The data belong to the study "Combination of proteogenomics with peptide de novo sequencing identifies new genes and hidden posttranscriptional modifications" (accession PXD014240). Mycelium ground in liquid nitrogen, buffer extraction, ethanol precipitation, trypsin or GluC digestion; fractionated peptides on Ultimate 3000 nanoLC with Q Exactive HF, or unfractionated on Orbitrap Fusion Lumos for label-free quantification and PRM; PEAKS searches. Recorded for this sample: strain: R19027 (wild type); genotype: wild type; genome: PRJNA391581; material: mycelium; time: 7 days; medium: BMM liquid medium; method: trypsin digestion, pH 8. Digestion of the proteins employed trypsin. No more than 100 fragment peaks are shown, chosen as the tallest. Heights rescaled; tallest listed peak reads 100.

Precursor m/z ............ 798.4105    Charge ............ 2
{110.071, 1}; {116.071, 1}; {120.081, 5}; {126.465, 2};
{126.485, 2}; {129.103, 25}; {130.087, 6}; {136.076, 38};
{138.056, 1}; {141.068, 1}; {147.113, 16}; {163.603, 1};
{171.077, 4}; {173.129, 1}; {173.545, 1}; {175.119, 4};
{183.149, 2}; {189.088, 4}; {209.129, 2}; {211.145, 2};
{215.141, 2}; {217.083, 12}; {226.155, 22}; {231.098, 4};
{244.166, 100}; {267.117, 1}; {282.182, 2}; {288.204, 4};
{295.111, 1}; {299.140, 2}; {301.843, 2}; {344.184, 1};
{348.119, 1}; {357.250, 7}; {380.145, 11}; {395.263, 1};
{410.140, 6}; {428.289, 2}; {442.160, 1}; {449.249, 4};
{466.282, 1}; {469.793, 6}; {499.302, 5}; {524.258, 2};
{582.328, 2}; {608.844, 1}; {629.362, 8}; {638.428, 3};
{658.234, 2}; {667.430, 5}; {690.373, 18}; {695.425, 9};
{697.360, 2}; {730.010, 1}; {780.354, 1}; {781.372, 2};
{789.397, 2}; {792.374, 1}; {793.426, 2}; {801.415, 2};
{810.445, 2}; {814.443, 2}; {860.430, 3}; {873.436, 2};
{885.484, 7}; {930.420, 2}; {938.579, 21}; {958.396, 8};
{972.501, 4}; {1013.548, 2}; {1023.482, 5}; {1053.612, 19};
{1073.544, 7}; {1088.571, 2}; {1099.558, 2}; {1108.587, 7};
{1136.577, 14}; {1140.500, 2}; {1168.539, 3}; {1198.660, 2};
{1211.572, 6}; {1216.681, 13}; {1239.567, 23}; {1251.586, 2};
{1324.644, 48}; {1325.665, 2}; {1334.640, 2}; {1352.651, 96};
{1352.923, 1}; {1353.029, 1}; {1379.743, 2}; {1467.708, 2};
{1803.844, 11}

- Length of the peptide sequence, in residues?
  14 residues.

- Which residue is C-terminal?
  Lysine (K)

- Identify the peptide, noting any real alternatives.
  TDYYDGSRPLALPK (99%)

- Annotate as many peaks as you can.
  244.166 -> y2, 1352.651 -> b12, 136.076 -> imm Y, 129.103 -> y1-H2O, 1239.567 -> b11, 226.155 -> y2-H2O, 938.579 -> y9, 1053.612 -> y10, 690.373 -> y12 2+, 147.113 -> y1, 1216.681 -> y11, 217.083 -> b2, 380.145 -> b3, 958.396 -> b8, 357.250 -> y3, 469.793 -> y9 2+, 1211.572 -> a11, 130.087 -> y1-NH3, 189.088 -> a2, 1168.539 -> b10, 638.428 -> y6, 1379.743 -> y12, 789.397 -> prec-H2O 2+, 183.149 -> internal PL-CO, 658.234 -> b5, 428.289 -> y4, 211.145 -> internal PL, 1198.660 -> y11-H2O, 1334.640 -> b12-H2O, 282.182 -> internal PLA, 608.844 -> y11 2+, 442.160 -> internal DYY

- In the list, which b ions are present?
  b2, b3, b5, b8, b10, b11 and b12.

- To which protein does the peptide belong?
  Pre-mRNA-splicing factor (SMACR_02141, A0A8S8ZTB4), residues 439 to 452.

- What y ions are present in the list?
  y1, y2, y3, y4, y6, y9, y10, y11 and y12.